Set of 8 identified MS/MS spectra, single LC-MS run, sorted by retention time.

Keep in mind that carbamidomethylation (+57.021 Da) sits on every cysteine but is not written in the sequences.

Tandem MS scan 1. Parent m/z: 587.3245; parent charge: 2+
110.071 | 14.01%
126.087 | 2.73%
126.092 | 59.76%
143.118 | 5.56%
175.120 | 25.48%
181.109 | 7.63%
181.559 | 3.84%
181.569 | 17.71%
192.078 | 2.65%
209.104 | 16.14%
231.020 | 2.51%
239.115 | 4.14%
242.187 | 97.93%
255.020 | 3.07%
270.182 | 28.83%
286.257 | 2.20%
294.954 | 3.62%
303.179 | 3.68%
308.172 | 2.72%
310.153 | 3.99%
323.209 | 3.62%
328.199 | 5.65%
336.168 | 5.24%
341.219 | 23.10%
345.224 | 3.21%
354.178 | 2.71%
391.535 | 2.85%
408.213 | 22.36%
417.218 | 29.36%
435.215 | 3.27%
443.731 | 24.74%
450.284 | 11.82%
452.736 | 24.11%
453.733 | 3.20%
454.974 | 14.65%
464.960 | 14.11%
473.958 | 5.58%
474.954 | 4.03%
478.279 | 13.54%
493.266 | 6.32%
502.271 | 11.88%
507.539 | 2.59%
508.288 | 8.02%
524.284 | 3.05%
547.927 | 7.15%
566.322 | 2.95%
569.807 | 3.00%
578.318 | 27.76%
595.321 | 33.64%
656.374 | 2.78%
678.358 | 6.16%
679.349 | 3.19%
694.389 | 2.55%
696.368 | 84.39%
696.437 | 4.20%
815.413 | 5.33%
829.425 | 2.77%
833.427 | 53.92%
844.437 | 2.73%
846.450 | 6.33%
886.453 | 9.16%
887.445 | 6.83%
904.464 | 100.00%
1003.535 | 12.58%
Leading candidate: K(ac)VAHTSYK(ac)R (0.90)
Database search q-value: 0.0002
Protein: Proteasome subunit alpha type-2 (PRE8, P23639)
Location: 91-99
Organism: Saccharomyces cerevisiae
Annotated peaks:
y7	904.464
a2	242.187
y5	696.368
immonium K(ac)-NH3	126.092
y6	833.427
y4	595.321
y6++	417.218
b2	270.182
precursor-H2O++	578.318
y1	175.120
y7-H2O++	443.731
y7++	452.736
b3	341.219
y6-H2O++	408.213
int(AH)	209.104
immonium H	110.071
b4	478.279
y8	1003.535
y8++	502.271
a4	450.284
y7-H2O	886.453
y3	508.288
int(AH-CO)	181.109
y7-NH3	887.445
y8-H2O++	493.266
y5-H2O	678.358
y2-NH3	328.199
a1	143.118
y6-H2O	815.413
int(HT)	239.115
int(AHT)	310.153
b3-H2O	323.209
y2	345.224
y5-NH3	679.349
b7	829.425
int(VAH)	308.172

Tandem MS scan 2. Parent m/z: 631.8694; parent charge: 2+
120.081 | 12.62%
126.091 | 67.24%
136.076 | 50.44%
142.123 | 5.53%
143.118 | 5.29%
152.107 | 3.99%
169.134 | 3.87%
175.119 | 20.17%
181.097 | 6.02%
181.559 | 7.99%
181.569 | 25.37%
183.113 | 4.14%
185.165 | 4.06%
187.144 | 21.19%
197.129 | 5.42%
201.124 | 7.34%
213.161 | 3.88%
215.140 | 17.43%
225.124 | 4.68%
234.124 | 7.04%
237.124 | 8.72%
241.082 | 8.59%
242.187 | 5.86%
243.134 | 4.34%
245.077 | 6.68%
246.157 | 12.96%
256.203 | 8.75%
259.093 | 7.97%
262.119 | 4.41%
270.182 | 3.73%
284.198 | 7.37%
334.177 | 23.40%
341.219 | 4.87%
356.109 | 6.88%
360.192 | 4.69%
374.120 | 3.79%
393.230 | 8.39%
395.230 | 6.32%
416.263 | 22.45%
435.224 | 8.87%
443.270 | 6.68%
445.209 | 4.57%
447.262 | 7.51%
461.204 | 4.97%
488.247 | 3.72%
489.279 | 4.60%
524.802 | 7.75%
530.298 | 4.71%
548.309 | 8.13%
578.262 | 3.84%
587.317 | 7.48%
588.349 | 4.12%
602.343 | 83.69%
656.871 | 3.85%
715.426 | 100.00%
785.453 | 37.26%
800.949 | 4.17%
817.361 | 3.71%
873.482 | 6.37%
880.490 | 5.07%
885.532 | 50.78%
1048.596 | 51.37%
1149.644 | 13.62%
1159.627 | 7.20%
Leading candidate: LTYK(ac)LWK(ac)AR (0.90)
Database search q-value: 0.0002
Protein: Protein STU2 (STU2, P46675)
Location: 18-26
Organism: Saccharomyces cerevisiae
Annotated peaks:
y5	715.426
y4	602.343
immonium K(ac)-NH3	126.091
y7	1048.596
y6	885.532
immonium Y	136.076
int(YK(ac))	334.177
y3	416.263
a2	187.144
y1	175.119
b2	215.140
y8	1149.644
y2	246.157
int(TYK(ac))	435.224
int(K(ac)L-CO)	256.203
b4	548.309
y7++	524.802
int(YK(ac)L)	447.262
int(K(ac)L)	284.198
y6++	443.270
b2-H2O	197.129
immonium K(ac)	143.118
b4-H2O	530.298
b3-H2O	360.192

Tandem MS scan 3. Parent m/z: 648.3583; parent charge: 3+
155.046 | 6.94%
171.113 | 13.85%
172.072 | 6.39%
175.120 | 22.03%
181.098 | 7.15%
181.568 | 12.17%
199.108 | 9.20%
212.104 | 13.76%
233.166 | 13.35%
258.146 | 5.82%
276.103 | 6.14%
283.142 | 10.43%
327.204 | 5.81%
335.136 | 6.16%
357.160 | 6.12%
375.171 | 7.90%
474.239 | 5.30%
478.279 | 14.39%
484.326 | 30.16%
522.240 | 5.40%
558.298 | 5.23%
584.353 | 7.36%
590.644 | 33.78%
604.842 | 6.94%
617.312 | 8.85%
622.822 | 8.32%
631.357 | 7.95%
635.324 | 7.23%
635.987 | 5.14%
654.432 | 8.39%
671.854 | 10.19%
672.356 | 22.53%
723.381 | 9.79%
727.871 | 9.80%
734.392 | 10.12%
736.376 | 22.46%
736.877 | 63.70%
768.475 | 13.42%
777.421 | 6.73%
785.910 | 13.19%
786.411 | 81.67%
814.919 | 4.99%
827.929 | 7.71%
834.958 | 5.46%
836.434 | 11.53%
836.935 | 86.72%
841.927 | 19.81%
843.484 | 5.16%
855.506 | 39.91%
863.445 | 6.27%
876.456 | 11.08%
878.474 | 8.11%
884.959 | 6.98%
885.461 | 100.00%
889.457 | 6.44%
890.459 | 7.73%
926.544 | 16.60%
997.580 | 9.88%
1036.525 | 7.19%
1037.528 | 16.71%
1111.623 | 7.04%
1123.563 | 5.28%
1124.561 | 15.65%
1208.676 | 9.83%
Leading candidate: FICTLVPNAASNK(ac)PLVR at M+1 (0.99)
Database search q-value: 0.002
Protein: tRNA (guanosine(18)-2'-O)-methyltransferase (TRM3, Q07527)
Location: 1117-1133
Organism: Saccharomyces cerevisiae
Annotated peaks:
y7	855.506
y4	484.326
y1	175.120
y8	926.544
y6	768.475
a2	233.166
int(PNA)	283.142
b6	734.392
y9	997.580
y11	1208.676
b5-H2O	617.312
y5	654.432
int(ICT)	375.171
b5	635.324
y10	1111.623
y11++	604.842
int(ICT-H2O)	357.160
b4	522.240
int(CTLV)	474.239

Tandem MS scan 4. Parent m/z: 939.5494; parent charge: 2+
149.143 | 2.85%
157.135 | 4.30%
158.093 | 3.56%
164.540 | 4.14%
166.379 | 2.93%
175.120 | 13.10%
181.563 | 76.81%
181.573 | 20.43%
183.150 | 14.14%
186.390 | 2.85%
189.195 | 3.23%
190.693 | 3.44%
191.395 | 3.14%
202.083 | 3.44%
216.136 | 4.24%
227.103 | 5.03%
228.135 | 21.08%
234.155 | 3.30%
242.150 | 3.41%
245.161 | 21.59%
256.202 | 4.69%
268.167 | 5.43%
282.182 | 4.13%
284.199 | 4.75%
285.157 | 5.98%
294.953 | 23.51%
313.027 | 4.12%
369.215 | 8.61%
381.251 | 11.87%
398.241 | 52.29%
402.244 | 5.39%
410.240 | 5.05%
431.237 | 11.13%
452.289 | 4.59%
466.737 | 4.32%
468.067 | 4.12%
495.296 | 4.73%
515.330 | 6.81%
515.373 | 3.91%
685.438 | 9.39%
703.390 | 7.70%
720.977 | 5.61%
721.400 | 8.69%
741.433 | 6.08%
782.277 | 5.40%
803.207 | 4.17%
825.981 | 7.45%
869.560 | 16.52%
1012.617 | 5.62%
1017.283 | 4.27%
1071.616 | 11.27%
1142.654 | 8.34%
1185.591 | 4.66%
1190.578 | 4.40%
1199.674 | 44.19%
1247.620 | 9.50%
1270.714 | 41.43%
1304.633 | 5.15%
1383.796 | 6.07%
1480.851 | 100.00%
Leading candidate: GK(ac)K(ac)PIAGASDALK(ac)LLNR (0.90)
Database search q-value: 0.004
Protein: Mitochondrial hydrolase YKR070W (YKR070W, P36151)
Location: 27-43
Organism: Saccharomyces cerevisiae
Annotated peaks:
y14	1480.851
b3	398.241
y11	1199.674
y12	1270.714
b2	228.135
y7	869.560
y1	175.120
int(K(ac)PI)	381.251
y9	1071.616
y5	685.438
y10	1142.654
y15++	825.981
y4	515.330
y13	1383.796
int(K(ac)P)	268.167
y3	402.244
int(PIAGA)	410.240
int(LK(ac))	284.199
b4	495.296
int(LK(ac)-CO)	256.202
int(K(ac)PIA)	452.289
int(PIA)	282.182
y1-NH3	158.093
int(IAG)	242.150

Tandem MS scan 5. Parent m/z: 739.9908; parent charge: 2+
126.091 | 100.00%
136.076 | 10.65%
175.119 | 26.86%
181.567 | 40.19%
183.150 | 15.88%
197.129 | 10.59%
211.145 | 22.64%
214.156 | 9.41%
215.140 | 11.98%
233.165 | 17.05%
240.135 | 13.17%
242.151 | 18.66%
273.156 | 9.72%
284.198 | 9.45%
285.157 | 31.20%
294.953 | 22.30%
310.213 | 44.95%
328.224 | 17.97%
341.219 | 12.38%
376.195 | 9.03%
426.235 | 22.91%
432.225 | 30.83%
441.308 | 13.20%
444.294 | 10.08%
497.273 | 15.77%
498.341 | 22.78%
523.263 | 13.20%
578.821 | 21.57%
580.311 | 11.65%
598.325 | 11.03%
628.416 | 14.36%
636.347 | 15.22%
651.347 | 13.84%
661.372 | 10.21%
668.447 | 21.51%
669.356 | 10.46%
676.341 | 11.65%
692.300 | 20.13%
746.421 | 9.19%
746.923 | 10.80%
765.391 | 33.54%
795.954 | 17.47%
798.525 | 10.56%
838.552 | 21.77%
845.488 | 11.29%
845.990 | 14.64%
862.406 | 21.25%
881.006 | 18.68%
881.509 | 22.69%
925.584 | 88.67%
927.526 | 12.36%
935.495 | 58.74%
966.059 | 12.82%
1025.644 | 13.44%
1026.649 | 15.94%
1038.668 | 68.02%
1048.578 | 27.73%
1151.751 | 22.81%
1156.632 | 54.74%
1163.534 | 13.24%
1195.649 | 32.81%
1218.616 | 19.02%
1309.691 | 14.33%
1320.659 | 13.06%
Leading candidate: LTLLLSK(ac)K(ac)PIIR (0.90)
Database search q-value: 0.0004
Protein: GTPase-activating protein GYP7 (GYP7, P48365)
Location: 724-735
Organism: Saccharomyces cerevisiae
Annotated peaks:
immonium K(ac)-NH3	126.091
y7	925.584
y8	1038.668
b3-H2O	310.213
y1	175.119
y9	1151.751
y4	498.341
y6	838.552
y5	668.447
b3	328.224
b4	441.308
b2	215.140
b2-H2O	197.129

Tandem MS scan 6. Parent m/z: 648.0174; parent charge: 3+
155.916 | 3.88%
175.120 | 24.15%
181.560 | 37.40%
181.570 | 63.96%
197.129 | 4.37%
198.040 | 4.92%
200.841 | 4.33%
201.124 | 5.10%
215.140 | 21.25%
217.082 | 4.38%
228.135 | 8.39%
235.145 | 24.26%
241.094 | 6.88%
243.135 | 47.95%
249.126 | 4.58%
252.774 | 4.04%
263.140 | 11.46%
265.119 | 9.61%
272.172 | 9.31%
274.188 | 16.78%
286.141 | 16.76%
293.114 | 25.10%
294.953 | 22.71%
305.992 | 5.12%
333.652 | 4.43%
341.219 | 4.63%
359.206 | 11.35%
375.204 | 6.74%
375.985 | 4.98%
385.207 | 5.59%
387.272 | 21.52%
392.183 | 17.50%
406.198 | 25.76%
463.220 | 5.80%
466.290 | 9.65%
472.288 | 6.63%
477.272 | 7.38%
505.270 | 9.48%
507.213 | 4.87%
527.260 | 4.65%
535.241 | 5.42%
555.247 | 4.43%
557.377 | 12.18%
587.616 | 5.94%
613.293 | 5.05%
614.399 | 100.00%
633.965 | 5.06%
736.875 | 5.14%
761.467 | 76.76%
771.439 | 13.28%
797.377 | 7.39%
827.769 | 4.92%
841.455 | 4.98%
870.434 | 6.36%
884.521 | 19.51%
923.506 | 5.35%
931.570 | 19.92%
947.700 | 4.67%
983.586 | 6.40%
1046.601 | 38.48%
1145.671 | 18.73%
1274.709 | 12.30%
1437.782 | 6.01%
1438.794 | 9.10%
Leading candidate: LEYVYEVDK(ac)FGK(ac)LVR (0.90)
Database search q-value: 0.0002
Protein: DNA-binding protein RAP1 (RAP1, P11938)
Location: 415-429
Organism: Saccharomyces cerevisiae
Annotated peaks:
y5	614.399
y6	761.467
b2	243.135
y8	1046.601
b3	406.198
int(EY)	293.114
int(YV-CO)	235.145
y1	175.120
y3	387.272
a2	215.140
y7	931.570
y9	1145.671
int(EYV)	392.183
y2	274.188
int(DK(ac))	286.141
y10	1274.709
y4	557.377
int(YV)	263.140
y7++	466.290
int(EY-CO)	265.119
b4	505.270
y11 M+1	1438.794
int(GK(ac))	228.135
b6	797.377
a4	477.272
int(K(ac)FG)	375.204
y11	1437.782
int(VDK(ac))	385.207
y13-H2O++	841.455
int(YEVD)	507.213
int(GK(ac)L)	341.219
int(EYVY)	555.247

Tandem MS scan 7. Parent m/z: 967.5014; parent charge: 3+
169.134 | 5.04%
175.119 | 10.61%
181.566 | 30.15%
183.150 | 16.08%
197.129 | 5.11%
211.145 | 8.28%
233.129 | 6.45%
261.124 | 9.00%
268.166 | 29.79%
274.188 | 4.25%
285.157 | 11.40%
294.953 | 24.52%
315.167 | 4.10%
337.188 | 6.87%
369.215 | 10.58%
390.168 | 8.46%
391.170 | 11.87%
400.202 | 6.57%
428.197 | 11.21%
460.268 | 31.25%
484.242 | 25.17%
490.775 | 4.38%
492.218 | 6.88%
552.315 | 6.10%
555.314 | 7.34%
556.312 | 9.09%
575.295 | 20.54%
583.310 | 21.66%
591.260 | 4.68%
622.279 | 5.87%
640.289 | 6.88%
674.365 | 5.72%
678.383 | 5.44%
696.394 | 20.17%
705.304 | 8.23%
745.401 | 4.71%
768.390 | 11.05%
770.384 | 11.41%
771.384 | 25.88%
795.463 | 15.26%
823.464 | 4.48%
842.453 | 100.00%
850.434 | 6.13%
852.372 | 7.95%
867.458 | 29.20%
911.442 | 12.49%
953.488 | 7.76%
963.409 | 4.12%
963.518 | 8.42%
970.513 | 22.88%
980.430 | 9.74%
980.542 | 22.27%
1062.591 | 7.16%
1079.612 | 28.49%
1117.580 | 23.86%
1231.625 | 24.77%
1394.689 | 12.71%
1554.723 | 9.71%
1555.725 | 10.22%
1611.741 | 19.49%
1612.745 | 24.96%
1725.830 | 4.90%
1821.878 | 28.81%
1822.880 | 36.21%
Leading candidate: NK(ac)PK(ac)TDVLVPIGCYNFQPAVDWVR (0.85)
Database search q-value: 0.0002
Protein: 1,3-beta-glucan synthase component FKS1 (FKS1, P38631)
Location: 1333-1356
Organism: Saccharomyces cerevisiae
Annotated peaks:
y7	842.453
y15 M+1	1822.880
y3	460.268
int(K(ac)P)	268.166
b7	867.458
y15	1821.878
b9	1079.612
int(PK(ac)TD)	484.242
y13 M+1	1612.745
y10	1231.625
y9	1117.580
y8	970.513
b8	980.542
int(PK(ac)TDV)	583.310
y4	575.295
int(PK(ac)TDVL)	696.394
y13	1611.741
int(PI-CO)	183.150
y11	1394.689
y15++	911.442
b2	285.157
int(PIGC)	428.197
b6	768.390
y1	175.119
int(PK(ac)T)	369.215
y12 M+1	1555.725
y12	1554.723
b8-NH3	963.518
int(PI)	211.145
int(PIGCYN)	705.304
y8-NH3	953.488
b9-NH3	1062.591
b7-NH3	850.434
b4	552.315
y5	674.365
int(VP)	197.129
int(VP-CO)	169.134
y6	745.401
int(PIGCY)	591.260
b8++	490.775
y2	274.188

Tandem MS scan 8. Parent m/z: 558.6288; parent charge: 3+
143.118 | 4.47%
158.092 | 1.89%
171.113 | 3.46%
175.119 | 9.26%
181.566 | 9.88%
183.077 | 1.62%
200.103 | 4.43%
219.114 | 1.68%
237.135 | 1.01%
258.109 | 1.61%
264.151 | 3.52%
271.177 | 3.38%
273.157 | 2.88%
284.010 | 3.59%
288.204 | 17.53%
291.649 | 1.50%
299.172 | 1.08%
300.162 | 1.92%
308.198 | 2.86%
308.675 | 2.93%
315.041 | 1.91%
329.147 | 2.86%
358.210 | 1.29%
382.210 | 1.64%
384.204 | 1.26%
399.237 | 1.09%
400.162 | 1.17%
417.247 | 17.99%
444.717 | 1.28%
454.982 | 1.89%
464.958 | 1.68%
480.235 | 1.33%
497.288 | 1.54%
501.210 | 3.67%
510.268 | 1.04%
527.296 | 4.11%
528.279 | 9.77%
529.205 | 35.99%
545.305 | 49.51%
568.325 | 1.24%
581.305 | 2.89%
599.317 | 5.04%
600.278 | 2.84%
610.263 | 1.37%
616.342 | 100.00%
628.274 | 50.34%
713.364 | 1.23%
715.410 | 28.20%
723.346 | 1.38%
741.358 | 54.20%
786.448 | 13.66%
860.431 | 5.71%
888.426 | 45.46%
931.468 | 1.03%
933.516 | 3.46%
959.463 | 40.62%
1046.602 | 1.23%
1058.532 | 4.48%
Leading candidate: (ac)-SDFHVLFAVAQELR (0.90)
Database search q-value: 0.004
Protein: Multifunctional protein URA2 (URA2, P07259)
Location: 1922-1935
Organism: Saccharomyces cerevisiae
Annotated peaks:
y5	616.342
b6	741.358
b5	628.274
y4	545.305
b7	888.426
b8	959.463
b4	529.205
y6	715.410
y3	417.247
y2	288.204
y7	786.448
y4-NH3	528.279
y1	175.119
a7	860.431
y5-NH3	599.317
b9	1058.532
int(AV-CO)	143.118
int(AQ)	200.103
y4-H2O	527.296
a4	501.210
y4-H2O++	264.151
y8	933.516
int(AV)	171.113
y2-NH3	271.177
y5++	308.675
y4++	273.157
int(AQE)	329.147
a5	600.278
y5-NH3++	300.162
y1-NH3	158.092
int(FA)	219.114
int(QE)	258.109
int(FHVL)	497.288
b6-H2O	723.346
b5-H2O	610.263
b8++	480.235
y6++	358.210
b7++	444.717
int(FHV)	384.204
a6	713.364
y9	1046.602
int(DFH)	400.162
y3-H2O	399.237
int(VAQ)	299.172
a8	931.468
int(HV)	237.135

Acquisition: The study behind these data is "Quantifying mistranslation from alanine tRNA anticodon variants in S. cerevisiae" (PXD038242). This one is from Saccharomyces cerevisiae. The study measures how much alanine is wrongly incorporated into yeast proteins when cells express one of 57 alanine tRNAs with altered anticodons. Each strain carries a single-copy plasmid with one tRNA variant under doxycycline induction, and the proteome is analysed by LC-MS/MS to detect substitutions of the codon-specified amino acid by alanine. Bead-beating lysis, reduction/alkylation, LysC digestion (or Sulfo-NHS acetylation plus trypsin for Lys variants), C18 stage-tip desalting; C18 nanoLC 95-min gradient, Orbitrap Eclipse data-dependent HCD MS/MS. Recorded for this sample: material: cells; medium: medium lacking leucine and uracil. Digest: trypsin. Spectra were recorded on Orbitrap Eclipse using HCD fragmentation.